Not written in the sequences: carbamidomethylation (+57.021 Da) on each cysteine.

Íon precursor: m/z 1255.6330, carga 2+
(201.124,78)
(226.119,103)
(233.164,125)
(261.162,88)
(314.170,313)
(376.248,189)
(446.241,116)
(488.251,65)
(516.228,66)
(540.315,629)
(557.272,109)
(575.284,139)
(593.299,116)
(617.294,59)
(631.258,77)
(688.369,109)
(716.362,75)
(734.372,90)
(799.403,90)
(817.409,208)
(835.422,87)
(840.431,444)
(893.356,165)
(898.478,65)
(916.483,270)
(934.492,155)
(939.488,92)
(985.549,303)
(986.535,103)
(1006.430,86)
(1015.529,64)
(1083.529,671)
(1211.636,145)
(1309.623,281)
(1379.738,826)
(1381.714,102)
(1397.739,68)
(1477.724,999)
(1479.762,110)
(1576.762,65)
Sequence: TVSFSAIEVVPAPEPPPAT[+79.9663]PPQAK
ID confidence: 90%
Alternative assignments: nothing close
Modified residues: phosphorylation on T19
Formula: C112H177N26O37P
Intensity explained: 68%
Bonds covered: 8 of 23
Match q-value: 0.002
Stretches of unproven order: T1-V2, S3-A6, I7-E8, P11-A12, P13-E14, P15-T19, P20-K24
Peak identities:
| m/z | ion |
|---|---|
| 1477.724 | y14 |
| 1379.738 | y14-98 |
| 1083.529 | y10 |
| 540.315 | y5 |
| 314.170 | int AIE |
| 985.549 | y10-98 |
| 1309.623 | y12 |
| 916.483 | b9-18 |
| 817.409 | b8-18 |
| 934.492 | b9 |
| 1211.636 | y12-98 |
| 575.284 | b6-18 |
| 593.299 | b6 |
| 688.369 | b7-18 |
| 226.119 | int PQ |
| 835.422 | b8 |
| 201.124 | b2 |

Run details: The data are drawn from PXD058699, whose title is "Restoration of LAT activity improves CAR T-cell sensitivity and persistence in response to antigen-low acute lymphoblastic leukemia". Species: Homo sapiens. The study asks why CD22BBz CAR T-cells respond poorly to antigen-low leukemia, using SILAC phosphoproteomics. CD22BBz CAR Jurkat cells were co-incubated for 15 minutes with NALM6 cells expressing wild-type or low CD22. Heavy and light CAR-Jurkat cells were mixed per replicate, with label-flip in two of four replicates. Digestion: trypsin. Spectra from Q Exactive HF-X. Fragment m/z values are singly charged equivalents where a charge could be assigned, and as recorded otherwise.